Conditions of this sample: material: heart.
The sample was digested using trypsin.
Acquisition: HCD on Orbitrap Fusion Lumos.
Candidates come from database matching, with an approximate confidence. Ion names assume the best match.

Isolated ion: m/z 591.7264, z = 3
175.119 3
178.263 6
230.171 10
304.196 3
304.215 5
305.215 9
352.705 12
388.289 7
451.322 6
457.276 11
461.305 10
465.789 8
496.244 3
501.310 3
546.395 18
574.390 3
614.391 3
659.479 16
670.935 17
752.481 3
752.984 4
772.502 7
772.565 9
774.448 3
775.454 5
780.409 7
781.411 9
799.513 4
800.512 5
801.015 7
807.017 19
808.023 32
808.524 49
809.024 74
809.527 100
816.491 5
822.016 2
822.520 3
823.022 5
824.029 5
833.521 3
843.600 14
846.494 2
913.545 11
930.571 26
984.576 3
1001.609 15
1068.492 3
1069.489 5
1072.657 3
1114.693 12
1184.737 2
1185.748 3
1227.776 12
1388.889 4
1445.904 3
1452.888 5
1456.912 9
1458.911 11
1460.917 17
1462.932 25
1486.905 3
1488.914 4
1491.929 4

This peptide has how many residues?
It contains 10 residues.

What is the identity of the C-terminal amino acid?
K = lysine.

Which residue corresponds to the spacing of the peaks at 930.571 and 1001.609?
The residue mass of alanine (A) is 71.037, which matches the gap of 71.038.

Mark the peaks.
mz,ion
451.322,y1 +K(tmtpro)
304.215,y2++ +R
833.521,y4 +PE
930.571,y5 +P
465.789,y5++
1001.609,y6 +A
501.310,y6++
1114.693,y7 +I
1227.776,y8 +I
614.391,y8++
546.395,b2 +IK(tmtpro)
659.479,b3 +I
772.565,b4 +I
843.600,b5 +A
816.491,y4-NH3
913.545,y5-NH3
457.276,y5-NH3++
984.576,y6-NH3
305.215,intact tag

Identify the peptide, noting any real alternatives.
IK(tmtpro)IIAPPERK(tmtpro) [secure]

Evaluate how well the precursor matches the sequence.
The m/z should be 591.7250 in theory, so the error is +2.3 ppm.

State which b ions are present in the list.
b2, b3, b4 and b5.

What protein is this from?
Actin, cytoplasmic 2 (Actg1, P63260), residues 327 to 336 (shared; other genes: 6).

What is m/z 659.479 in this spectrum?
m/z: 659.479 | Ion: b3 | Description: the first 3 residues (IKI), charge 1+